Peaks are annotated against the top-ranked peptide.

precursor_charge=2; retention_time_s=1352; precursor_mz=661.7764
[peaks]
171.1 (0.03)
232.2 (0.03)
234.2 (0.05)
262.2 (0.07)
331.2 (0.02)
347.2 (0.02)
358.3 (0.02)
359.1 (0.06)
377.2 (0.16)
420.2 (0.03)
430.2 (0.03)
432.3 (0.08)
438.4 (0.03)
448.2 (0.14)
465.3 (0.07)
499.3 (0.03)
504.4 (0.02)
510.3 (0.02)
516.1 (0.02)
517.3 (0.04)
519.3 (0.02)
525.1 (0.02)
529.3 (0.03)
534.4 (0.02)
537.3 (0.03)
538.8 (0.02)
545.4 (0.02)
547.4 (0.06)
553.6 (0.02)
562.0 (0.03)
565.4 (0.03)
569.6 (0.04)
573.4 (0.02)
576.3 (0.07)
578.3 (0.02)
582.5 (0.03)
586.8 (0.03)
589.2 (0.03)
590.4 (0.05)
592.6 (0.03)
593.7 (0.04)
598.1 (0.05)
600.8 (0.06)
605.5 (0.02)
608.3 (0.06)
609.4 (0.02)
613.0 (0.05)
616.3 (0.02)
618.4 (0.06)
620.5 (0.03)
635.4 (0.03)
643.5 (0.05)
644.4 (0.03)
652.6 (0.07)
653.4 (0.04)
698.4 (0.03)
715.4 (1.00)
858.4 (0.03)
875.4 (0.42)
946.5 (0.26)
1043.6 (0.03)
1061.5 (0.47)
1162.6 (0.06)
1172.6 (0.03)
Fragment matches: 232.2 y(2) +GR, 331.2 y(3) +V, 432.3 y(4) +T, 547.4 y(5) +D, 618.4 y(6) +A, 715.4 y(7) +P, 358.3 y(7)^2+, 875.4 y(8) +C[+57.0215], 438.4 y(8)^2+, 946.5 y(9) +A, 1061.5 y(10) +D, 1162.6 y(11) +T, 262.2 b(2) +C[+57.0215]T, 377.2 b(3) +D, 448.2 b(4) +A, 608.3 b(5) +C[+57.0215], 529.3 y(5)-18, 698.4 y(7)-17, 858.4 y(8)-17, 1043.6 y(10)-18, 359.1 b(3)-18, 430.2 b(4)-18, 590.4 b(5)-18, 234.2 a(2), 420.2 a(4), 609.4 b(5) isotope
Matches:
1. C[+57.0215]TDAC[+57.0215]PADTVGR | 0.99
Mods: carbamidomethylation on C1 and carbamidomethylation on C5
Precursor error: -0.6 ppm
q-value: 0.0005

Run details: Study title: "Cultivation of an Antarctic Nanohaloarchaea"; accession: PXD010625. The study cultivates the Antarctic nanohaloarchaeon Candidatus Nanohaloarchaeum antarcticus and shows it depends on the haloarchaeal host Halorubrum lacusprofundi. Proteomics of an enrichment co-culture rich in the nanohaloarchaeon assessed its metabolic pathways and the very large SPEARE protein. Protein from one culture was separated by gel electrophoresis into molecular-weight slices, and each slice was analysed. Sample conditions: run type: fraction series; organism: Candidatus Nanohaloarchaeum antarcticus with Halorubrum lacusprofundi (enrichment co-culture); material: cells (whole cell protein extract); extract: SDS-PAGE gel slice, in-gel trypsin digest; fraction: gel slice 175-315 kDa. Digest: trypsin. Analysis was carried out on Orbitrap Fusion Lumos. Fragment m/z values are accurate only to about 0.5.